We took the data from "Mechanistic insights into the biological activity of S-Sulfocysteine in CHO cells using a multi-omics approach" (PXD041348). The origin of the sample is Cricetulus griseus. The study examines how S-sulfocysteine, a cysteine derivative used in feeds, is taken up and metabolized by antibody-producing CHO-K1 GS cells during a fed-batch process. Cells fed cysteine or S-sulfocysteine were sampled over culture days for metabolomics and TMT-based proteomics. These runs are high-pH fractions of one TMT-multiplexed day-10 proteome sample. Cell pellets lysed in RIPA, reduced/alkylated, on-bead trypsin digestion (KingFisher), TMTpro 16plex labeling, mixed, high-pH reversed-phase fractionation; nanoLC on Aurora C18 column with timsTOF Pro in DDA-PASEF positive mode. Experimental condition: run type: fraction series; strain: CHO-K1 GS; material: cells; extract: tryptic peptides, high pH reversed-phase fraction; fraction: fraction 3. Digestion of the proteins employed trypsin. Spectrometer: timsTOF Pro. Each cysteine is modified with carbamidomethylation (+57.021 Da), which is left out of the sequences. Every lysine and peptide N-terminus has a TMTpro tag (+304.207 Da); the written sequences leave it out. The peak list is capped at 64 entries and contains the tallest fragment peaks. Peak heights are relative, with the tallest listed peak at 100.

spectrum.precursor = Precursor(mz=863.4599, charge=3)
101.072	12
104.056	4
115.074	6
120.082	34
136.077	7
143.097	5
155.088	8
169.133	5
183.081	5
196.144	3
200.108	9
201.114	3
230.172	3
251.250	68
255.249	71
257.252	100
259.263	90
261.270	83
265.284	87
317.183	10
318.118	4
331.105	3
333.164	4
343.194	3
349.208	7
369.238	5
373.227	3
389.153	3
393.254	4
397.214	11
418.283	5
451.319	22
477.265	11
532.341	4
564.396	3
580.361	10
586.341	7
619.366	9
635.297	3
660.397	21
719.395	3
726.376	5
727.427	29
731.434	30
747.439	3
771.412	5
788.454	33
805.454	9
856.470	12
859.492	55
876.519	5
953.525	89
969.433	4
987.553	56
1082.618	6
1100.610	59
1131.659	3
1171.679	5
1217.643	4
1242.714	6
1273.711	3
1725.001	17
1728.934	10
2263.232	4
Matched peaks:
451.319	y(1)
580.361	y(2)
727.427	y(3)
856.470	y(4)
953.525	y(5)
477.265	y(5)^2+
532.341	b(2)
660.397	b(3)
731.434	b(4)
788.454	b(5)
859.492	b(6)
987.553	b(7)
1171.679	b(9)
1242.714	b(10)
1082.618	b(8)-H2O
101.072	imm(Q)
120.082	imm(F)
ID: LNQAGAQIAAMDFPEFEK (confidence 99%)
PTMs: only the fixed ones
Formula: C104[13C]14H184N24[15N]4O34S
Intensity explained: 36%
Cleavages seen: 13 of 17
Species: Cricetulus griseus
Measured neutral mass: 2587.358 Da